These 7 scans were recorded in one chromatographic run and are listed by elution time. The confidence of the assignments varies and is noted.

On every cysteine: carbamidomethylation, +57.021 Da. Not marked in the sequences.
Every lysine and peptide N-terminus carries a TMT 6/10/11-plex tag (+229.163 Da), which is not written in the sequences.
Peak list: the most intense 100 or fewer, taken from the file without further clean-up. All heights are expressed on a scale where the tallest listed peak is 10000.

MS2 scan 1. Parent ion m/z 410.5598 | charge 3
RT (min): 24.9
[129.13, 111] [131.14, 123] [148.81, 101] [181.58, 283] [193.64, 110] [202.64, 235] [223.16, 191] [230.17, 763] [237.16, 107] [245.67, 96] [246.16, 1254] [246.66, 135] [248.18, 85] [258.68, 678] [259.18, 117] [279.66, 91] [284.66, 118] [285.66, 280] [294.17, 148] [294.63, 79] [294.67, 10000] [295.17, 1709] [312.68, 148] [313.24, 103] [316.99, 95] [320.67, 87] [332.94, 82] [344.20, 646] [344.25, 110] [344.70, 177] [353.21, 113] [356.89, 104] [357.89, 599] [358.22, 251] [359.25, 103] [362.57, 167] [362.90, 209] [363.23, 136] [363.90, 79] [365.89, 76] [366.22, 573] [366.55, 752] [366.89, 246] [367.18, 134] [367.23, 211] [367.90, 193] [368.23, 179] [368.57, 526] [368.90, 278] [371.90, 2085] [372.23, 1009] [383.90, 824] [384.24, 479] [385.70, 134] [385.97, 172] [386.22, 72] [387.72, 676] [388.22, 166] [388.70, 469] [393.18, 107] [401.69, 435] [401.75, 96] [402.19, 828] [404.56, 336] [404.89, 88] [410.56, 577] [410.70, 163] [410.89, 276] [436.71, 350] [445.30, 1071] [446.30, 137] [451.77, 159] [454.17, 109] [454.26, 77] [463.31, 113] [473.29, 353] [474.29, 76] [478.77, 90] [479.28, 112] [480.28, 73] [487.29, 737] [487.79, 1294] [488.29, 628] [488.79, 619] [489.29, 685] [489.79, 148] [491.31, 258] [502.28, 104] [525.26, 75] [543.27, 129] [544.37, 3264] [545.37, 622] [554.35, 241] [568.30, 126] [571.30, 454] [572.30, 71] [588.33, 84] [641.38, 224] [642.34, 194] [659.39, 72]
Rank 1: not identified

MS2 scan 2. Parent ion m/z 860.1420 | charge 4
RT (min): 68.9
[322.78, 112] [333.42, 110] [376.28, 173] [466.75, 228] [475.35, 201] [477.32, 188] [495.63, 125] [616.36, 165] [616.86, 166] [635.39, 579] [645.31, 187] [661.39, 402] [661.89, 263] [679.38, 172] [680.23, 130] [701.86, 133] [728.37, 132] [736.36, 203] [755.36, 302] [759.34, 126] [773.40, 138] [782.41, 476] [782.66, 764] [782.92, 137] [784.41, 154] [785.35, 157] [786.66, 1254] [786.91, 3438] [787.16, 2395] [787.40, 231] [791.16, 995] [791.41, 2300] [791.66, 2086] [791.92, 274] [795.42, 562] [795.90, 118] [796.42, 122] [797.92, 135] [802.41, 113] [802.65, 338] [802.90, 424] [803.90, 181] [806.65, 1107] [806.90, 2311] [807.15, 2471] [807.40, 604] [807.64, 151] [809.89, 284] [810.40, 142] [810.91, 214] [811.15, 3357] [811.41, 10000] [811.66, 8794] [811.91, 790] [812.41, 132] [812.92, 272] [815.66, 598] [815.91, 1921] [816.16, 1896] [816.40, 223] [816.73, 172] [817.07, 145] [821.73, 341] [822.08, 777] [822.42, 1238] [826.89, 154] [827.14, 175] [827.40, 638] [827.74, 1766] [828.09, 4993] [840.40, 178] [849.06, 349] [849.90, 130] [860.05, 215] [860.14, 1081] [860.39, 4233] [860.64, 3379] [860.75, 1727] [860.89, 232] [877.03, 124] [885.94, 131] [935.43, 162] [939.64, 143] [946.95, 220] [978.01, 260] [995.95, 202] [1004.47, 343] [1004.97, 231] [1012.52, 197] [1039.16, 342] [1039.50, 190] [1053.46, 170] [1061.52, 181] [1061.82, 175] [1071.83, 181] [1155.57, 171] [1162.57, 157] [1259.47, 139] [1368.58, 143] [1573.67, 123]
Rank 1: unknown

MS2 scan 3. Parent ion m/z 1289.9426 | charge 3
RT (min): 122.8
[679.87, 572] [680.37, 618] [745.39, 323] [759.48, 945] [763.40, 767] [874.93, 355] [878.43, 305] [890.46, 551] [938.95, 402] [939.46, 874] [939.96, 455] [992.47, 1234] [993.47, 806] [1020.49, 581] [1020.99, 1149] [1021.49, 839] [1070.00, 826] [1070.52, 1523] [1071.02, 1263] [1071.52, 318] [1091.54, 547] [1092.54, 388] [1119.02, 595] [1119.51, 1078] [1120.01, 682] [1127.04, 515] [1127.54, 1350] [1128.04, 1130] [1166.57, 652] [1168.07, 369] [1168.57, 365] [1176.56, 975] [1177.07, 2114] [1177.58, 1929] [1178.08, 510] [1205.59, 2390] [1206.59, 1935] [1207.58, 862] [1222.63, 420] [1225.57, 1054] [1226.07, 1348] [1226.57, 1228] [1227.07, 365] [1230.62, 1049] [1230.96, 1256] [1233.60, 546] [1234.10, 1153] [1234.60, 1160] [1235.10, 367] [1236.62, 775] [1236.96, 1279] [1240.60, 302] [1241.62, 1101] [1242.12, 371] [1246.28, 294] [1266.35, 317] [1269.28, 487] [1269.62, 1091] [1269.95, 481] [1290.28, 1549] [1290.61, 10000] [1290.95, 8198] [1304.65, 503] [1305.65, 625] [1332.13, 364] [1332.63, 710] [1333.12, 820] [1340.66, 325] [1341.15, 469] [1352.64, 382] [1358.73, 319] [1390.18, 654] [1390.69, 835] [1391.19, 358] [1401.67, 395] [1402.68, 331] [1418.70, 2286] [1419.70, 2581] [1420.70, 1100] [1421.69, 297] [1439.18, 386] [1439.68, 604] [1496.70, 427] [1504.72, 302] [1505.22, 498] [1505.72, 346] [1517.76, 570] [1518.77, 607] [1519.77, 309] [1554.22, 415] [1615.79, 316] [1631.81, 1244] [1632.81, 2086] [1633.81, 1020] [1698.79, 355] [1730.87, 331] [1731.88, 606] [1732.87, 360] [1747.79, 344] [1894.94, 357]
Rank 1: KGDNTSLS[Phospho]DMEEEYVNVNVNVNDEEEK, probability 80% or KGDNTS[Phospho]LSDMEEEYVNVNVNVNDEEEK, probability 15% or KGDNT[Phospho]SLSDMEEEYVNVNVNVNDEEEK, probability 5%
Localization is not certain.
What each peak is for the leading candidate: 679.87 b9-H3PO4²⁺; 680.37 b9-H3PO4²⁺ iso1; 745.39 y4-H2O; 759.48 b3; 763.40 y4; 878.43 y5; 938.95 b13-H3PO4²⁺; 939.46 b13-H3PO4²⁺ iso1; 939.96 b13-H3PO4²⁺ iso2; 992.47 y6; 993.47 y6 iso1; 1020.49 b14-H3PO4²⁺; 1020.99 b14-H3PO4²⁺ iso1; 1021.49 b14-H3PO4²⁺ iso2; 1091.54 y7; 1092.54 y7 iso1; 1127.04 b16-H3PO4²⁺; 1127.54 b16-H3PO4²⁺ iso1; 1128.04 b16-H3PO4²⁺ iso2; 1205.59 y8; 1206.59 y8 iso1; 1207.58 y8 iso2; 1225.57 b17²⁺; 1226.07 b17²⁺ iso1; 1226.57 b17²⁺ iso2; 1227.07 b17²⁺ iso3; 1233.60 b18-H3PO4²⁺; 1234.10 b18-H3PO4²⁺ iso1; 1234.60 b18-H3PO4²⁺ iso2; 1235.10 b18-H3PO4²⁺ iso3; 1304.65 y9; 1305.65 y9 iso1; 1332.13 b19²⁺; 1332.63 b19²⁺ iso1; 1333.12 b19²⁺ iso2; 1358.73 b9-H3PO4; 1401.67 y10-NH3; 1402.68 y10-NH3 iso1; 1418.70 y10; 1419.70 y10 iso1; 1420.70 y10 iso2; 1421.69 y10 iso3; 1517.76 y11; 1518.77 y11 iso1; 1519.77 y11 iso2; 1631.81 y12; 1632.81 y12 iso1; 1633.81 y12 iso2; 1730.87 y13; 1731.88 y13 iso1; 1732.87 y13 iso2

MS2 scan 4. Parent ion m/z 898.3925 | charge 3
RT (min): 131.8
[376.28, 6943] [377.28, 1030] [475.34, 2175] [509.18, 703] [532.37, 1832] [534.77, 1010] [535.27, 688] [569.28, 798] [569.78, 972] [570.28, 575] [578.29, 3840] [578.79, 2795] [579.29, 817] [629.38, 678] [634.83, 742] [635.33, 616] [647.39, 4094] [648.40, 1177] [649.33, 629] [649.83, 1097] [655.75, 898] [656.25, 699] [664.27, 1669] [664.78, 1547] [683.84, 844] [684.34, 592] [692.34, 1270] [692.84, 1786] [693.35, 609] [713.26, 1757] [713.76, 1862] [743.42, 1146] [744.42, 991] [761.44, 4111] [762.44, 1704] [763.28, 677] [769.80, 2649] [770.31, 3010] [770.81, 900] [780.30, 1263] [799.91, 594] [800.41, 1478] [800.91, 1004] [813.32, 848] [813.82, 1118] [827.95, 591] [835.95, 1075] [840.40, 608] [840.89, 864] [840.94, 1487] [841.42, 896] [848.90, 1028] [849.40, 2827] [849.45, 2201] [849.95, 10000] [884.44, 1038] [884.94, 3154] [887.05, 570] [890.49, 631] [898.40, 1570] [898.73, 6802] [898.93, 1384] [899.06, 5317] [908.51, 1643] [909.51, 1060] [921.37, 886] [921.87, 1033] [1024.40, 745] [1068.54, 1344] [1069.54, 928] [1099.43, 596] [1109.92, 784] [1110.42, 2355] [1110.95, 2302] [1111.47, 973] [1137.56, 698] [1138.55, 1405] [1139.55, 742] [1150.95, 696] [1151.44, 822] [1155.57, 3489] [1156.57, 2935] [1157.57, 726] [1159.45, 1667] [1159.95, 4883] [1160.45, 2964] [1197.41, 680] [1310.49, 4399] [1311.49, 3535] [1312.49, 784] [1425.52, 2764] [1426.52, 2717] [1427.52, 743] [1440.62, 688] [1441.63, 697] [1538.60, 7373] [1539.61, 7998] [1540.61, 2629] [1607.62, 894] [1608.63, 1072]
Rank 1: not identified

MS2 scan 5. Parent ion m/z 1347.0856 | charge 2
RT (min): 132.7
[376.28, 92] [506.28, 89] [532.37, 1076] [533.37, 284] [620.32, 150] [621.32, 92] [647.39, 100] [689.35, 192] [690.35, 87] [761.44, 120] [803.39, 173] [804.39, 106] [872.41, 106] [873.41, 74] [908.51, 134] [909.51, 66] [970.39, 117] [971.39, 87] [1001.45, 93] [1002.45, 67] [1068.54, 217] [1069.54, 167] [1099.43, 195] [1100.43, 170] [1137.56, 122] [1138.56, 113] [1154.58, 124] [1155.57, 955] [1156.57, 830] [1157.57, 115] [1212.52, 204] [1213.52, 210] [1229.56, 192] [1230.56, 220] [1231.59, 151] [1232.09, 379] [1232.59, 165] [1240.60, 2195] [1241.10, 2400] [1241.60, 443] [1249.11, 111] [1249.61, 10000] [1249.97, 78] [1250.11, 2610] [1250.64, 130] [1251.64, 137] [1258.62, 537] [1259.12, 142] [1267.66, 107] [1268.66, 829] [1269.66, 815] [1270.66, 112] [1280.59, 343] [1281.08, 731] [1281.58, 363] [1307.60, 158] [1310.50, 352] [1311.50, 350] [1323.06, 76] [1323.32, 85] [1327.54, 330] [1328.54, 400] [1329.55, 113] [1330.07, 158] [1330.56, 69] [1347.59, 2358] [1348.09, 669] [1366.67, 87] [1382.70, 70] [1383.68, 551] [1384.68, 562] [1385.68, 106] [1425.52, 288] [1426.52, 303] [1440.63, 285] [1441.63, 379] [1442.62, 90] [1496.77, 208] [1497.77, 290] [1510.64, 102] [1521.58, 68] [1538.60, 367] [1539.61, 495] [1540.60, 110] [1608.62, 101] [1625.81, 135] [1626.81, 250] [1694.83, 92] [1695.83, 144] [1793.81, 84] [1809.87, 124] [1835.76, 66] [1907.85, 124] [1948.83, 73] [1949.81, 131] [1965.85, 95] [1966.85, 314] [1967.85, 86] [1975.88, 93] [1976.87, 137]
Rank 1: no peptide assigned

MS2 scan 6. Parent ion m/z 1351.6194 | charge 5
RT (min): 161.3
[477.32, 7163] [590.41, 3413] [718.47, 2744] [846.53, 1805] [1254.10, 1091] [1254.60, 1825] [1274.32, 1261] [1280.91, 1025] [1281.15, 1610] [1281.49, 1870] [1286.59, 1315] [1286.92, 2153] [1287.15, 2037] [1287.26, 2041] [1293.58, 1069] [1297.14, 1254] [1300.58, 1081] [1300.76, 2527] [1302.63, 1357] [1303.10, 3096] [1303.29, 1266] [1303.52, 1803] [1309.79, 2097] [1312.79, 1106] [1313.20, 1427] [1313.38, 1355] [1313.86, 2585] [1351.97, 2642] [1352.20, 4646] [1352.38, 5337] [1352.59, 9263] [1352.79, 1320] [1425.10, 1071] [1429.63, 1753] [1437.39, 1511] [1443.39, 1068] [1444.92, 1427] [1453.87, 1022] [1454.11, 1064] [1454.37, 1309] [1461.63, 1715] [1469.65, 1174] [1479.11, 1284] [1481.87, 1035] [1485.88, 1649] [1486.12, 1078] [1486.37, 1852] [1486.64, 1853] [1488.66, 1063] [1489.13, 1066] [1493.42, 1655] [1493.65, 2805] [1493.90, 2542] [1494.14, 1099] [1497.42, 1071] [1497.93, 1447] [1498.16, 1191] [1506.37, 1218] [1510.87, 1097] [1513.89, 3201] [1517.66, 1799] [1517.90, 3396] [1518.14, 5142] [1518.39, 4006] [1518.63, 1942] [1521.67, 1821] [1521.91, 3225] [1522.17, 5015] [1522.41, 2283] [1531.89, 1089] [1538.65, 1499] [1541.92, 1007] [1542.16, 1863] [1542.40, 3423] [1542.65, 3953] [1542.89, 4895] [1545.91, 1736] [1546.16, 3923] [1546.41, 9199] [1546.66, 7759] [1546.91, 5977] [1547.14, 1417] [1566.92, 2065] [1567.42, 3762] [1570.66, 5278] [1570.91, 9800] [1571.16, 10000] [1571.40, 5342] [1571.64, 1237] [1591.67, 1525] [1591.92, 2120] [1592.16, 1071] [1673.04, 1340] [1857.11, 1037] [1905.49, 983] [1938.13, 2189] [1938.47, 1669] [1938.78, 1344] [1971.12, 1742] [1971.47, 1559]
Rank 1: none found

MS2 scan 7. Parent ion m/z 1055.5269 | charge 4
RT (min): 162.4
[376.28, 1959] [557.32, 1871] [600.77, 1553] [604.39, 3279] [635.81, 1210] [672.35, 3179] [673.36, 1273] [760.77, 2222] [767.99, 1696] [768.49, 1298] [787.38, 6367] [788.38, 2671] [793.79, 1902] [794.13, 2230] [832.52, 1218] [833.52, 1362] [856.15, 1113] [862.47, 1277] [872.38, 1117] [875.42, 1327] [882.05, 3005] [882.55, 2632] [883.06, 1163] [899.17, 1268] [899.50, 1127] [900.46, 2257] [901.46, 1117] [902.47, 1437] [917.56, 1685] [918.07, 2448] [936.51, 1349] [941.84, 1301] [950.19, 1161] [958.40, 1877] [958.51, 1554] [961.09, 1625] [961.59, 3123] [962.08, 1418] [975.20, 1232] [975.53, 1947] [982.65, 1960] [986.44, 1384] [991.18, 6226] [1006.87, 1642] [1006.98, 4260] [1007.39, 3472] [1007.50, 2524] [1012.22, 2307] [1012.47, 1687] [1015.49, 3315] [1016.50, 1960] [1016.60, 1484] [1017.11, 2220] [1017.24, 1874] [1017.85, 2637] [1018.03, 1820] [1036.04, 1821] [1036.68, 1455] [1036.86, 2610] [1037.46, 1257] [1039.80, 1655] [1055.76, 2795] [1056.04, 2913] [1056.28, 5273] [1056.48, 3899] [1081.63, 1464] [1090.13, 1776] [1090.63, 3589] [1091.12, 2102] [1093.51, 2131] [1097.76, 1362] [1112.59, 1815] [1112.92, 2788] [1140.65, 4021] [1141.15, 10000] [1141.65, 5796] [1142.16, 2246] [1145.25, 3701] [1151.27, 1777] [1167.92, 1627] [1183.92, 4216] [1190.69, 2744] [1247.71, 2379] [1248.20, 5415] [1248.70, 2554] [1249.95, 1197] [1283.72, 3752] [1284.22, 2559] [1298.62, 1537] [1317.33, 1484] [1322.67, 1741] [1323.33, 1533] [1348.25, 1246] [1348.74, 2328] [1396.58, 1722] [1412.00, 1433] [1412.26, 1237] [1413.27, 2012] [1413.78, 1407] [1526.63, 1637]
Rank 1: NNVDDLDS[Phospho]DVEEADVTEESAVETKKDEVK, probability 99%
What each peak is: 376.28 y1; 557.32 b3; 604.39 y3; 672.35 b4; 673.36 b4 iso1; 760.77 y14³⁺; 767.99 y7²⁺; 768.49 y7²⁺ iso1; 787.38 b5; 788.38 b5 iso1; 793.79 y15³⁺; 794.13 y15³⁺ iso1; 832.52 y8²⁺; 882.05 y9²⁺; 882.55 y9²⁺ iso1; 900.46 b6; 917.56 y10²⁺; 918.07 y10²⁺ iso1; 941.84 y19³⁺; 961.09 y11²⁺; 961.59 y11²⁺ iso1; 962.08 y11²⁺ iso2; 1015.49 b7; 1016.50 b7 iso1; 1016.60 y12-H2O²⁺; 1017.11 y12-H2O²⁺ iso1; 1081.63 y13-NH3²⁺; 1090.13 y13²⁺; 1090.63 y13²⁺ iso1; 1091.12 y13²⁺ iso2; 1140.65 y14²⁺; 1141.15 y14²⁺ iso1; 1141.65 y14²⁺ iso2; 1142.16 y14²⁺ iso3; 1247.71 y16²⁺; 1248.20 y16²⁺ iso1; 1248.70 y16²⁺ iso2; 1298.62 b10-H3PO4; 1396.58 b10; 1412.26 y19²⁺

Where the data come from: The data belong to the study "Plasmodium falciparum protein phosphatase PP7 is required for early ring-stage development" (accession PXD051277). Source species: Plasmodium falciparum 3D7. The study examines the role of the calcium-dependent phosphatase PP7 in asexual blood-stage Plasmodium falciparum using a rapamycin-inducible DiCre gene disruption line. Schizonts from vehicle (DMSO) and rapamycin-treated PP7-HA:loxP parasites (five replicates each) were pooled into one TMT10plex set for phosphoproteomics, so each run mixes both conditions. Sample conditions: strain: 3D7 DiCre PP7-HA:loxP; material: schizonts (saponin-lysed parasite pellet); medium: RPMI 1640 with Albumax II in human erythrocytes; extract: SMOAC phosphopeptide enrichment, basic reversed-phase fractionation; tmt channels: vehicle (DMSO) vs rapamycin-induced PP7 disruption, 5 each; fraction: fraction 4. Digestion was done with trypsin. Tandem mass spectra were obtained on Orbitrap Eclipse by means of CID fragmentation.